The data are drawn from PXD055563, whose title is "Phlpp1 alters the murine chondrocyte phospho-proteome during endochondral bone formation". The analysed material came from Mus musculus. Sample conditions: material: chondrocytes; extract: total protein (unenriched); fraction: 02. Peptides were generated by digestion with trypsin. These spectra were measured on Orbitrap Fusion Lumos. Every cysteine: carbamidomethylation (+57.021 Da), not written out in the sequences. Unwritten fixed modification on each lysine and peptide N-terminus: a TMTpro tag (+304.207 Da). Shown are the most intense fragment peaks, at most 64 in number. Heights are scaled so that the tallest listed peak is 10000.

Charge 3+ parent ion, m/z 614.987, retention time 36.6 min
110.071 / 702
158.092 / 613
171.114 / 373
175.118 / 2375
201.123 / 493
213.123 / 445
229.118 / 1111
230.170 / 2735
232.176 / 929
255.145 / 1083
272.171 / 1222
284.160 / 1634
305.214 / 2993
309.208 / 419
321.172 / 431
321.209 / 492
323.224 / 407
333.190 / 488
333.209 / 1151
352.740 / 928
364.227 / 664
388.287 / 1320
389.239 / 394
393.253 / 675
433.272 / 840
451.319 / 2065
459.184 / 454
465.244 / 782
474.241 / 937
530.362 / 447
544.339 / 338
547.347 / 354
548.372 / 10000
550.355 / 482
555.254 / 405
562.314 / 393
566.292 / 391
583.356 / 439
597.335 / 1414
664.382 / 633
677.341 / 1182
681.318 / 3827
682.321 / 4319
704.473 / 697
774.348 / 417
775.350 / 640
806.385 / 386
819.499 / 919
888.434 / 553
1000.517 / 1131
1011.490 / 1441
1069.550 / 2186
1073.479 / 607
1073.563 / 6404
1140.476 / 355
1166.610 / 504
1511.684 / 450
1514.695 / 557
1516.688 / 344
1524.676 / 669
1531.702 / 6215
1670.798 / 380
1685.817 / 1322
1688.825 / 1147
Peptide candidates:
  QEDEW[+31.9898]DKPR: 40%
  other: 60%
Matched peaks:
mz,ion
158.09,y1-NH3
175.12,y1
255.15,y2-NH3
272.17,y2
305.21,tag ion
352.74,y3^2
433.27,b1
562.31,b2
677.34,b3
704.47,y3
806.39,b4
819.50,y4
1166.61,y6